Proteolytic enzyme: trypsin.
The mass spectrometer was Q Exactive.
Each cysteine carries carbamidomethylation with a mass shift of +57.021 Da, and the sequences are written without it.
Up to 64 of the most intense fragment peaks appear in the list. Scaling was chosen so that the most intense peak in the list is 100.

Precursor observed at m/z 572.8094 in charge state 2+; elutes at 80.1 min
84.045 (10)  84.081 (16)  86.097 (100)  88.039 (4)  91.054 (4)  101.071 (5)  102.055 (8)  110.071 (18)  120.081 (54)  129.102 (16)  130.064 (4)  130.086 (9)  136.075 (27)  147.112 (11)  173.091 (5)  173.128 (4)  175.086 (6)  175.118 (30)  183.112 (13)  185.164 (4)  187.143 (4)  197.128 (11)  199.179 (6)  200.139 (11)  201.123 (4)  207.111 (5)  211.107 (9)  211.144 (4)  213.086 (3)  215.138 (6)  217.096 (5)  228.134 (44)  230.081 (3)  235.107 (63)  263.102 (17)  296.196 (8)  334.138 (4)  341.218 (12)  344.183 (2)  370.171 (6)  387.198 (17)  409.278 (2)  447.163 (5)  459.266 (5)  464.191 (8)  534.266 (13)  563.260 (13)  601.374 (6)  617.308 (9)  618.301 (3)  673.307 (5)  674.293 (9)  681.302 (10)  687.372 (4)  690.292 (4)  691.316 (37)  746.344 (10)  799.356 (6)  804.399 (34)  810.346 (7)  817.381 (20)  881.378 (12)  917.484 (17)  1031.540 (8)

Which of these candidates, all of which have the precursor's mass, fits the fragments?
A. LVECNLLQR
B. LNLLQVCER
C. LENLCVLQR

Best fit: B

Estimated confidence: near certain
Peak labels: 175.118 = y1; 464.191 = y3; 563.260 = y4; 691.316 = y5; 804.399 = y6; 917.484 = y7; 228.134 = b2; 341.218 = b3; 447.163 = y3-NH3; 673.307 = y5-H2O; 674.293 = y5-NH3; 211.107 = b2-NH3; 200.139 = a2; 84.045 = immonium E-H2O; 86.097 = immonium L/I; 101.071 = immonium Q; 102.055 = immonium E